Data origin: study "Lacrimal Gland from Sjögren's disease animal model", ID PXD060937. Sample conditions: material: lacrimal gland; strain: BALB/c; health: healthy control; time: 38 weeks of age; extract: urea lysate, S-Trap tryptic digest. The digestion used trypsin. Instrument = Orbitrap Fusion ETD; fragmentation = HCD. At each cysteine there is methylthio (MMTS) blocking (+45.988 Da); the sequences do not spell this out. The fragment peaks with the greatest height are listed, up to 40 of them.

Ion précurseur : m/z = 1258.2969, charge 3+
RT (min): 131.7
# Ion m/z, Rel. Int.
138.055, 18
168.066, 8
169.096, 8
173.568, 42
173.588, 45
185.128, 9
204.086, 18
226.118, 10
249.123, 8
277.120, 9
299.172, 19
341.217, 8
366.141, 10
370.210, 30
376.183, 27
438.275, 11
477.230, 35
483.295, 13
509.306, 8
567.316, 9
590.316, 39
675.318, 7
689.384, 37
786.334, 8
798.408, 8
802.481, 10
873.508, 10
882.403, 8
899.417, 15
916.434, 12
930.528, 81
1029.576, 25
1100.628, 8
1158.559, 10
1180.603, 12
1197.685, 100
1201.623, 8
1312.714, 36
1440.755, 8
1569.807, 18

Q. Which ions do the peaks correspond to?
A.
* 376.183 = y4
* 477.230 = y5 +T
* 590.316 = y6 +L
* 689.384 = y7 +V
* 802.481 = y8 +I
* 873.508 = y9 +A
* 930.528 = y10 +G
* 1100.628 = y12 +AV
* 1197.685 = y13 +P
* 1312.714 = y14 +D
* 1440.755 = y15 +Q
* 1569.807 = y16 +E
* 185.128 = b2 +AL
* 299.172 = b3 +N
* 370.210 = b4 +A
* 483.295 = b5 +L
* 916.434 = b9
* 1158.559 = b11 +IE
* 786.334 = b8-NH3
* 899.417 = b9-NH3
* 169.096 = internal-PA
* 249.123 = internal-TF
* 277.120 = internal-FE
* 341.217 = internal-VGAI
* 509.306 = internal-PAVGAI

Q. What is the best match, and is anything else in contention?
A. ALNALCNGLIEELNQALETFEQDPAVGAIVLTGGDK
Estimated confidence: near certain, 99%

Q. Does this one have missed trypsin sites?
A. Count: 0.

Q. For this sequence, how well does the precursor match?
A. From the calculated m/z, 1258.2973, an error of -0.3 ppm follows.